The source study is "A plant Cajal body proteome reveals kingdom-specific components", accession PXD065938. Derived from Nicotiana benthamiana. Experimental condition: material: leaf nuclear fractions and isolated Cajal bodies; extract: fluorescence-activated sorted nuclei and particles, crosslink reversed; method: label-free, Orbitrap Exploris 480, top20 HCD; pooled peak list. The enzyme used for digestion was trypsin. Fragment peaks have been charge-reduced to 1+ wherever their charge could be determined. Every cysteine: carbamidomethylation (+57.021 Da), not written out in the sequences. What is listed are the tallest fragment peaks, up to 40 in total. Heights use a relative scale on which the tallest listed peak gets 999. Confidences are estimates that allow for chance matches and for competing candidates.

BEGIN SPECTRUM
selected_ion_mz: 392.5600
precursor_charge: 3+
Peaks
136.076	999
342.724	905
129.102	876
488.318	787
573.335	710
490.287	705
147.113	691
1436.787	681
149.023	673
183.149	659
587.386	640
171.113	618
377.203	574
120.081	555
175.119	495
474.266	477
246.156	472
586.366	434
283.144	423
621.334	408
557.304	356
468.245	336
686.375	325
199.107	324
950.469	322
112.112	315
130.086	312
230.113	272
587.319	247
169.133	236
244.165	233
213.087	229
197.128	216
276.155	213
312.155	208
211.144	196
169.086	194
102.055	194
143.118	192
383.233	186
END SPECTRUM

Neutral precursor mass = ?
1174.658 Da [(m/z − 1.00728) × 3].

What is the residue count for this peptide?
Number of residues: 10.

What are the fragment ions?
102.055 -> imm E, 120.081 -> imm F, 129.102 -> y(1)-H2O, 130.086 -> y(1)-NH3, 147.113 -> y(1), 276.155 -> y(2), 312.155 -> internal-PDV, 377.203 -> y(3), 490.287 -> y(4), 587.319 -> b(5)

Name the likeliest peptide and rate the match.
1. FKPDVVITEK | firm

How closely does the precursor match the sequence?
Taking 392.5605 as the calculated m/z, the error equals -1.4 ppm.

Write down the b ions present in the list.
b5.